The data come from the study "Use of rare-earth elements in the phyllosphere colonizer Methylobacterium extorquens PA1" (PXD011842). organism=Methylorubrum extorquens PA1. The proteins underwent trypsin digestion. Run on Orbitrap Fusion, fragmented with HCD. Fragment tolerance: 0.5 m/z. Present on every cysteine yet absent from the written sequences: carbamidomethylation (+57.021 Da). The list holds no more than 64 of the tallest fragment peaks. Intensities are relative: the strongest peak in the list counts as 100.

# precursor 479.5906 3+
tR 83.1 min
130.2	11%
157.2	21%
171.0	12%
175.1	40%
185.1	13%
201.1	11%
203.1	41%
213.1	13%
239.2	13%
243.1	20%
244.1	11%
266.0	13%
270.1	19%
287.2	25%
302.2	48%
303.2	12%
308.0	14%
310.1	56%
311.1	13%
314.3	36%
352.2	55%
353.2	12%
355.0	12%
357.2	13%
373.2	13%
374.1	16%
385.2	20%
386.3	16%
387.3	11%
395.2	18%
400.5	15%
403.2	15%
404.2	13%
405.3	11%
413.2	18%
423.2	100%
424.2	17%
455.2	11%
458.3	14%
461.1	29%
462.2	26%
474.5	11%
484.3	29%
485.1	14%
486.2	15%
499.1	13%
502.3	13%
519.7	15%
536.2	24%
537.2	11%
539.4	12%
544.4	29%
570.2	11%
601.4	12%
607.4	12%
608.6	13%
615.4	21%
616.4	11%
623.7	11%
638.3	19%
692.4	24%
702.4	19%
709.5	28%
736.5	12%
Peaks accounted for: y3+ +PNG = 287.2 | y6+ +THL = 638.3 | y7+ +A = 709.5 | b2+ +MA = 203.1 | b3+ +V = 302.2 | b5+ +LE = 544.4 | b2-H2O+ = 185.1 | a2+ = 175.1
Proposed peptide: MAVLEALATHLPNG - 99%
Modifications: none | Chemical formula: C63H105N17O19S | Theoretical neutral mass: 1435.7493 Da | Cleavages seen: 6 of 13 | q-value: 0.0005 | Source protein: Aspartate carbamoyltransferase catalytic subunit (pyrB, A9W737) | Protein positions: 302-315 | Species: Methylorubrum extorquens | Measured neutral mass: 1435.750 Da